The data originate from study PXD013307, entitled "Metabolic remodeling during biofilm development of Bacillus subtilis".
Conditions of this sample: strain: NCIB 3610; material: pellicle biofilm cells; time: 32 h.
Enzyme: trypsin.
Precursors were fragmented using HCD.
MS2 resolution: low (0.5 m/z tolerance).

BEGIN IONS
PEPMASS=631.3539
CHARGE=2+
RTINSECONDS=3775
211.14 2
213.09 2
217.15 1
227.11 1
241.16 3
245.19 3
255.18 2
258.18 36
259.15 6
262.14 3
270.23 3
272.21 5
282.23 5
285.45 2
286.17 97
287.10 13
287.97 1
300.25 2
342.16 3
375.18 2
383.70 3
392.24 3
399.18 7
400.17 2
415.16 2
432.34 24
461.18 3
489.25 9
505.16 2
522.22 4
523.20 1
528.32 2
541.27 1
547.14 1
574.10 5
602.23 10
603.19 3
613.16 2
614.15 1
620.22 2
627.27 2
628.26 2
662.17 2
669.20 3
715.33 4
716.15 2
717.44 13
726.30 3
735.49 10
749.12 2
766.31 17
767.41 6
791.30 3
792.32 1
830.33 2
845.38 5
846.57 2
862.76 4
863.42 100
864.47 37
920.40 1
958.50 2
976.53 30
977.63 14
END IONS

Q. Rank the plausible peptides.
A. VWLPPFFIDK
How sure: confident

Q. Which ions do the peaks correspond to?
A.
y7	863.42
b2	286.17
y7 isotope	864.47
a2	258.18
y8	976.53
y7 2+	432.34
y6	766.31
y8 isotope	977.63
y8 2+	489.25
b3	399.18
y6 isotope	767.41
y7-H2O	845.38
y4	522.22
y6 2+	383.70
y2	262.14
y3	375.18
y7-H2O isotope	846.57
b3 isotope	400.17
y4 isotope	523.20

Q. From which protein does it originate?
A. Uncharacterized protein YfmG (yfmG, O34722), residues 238 to 247.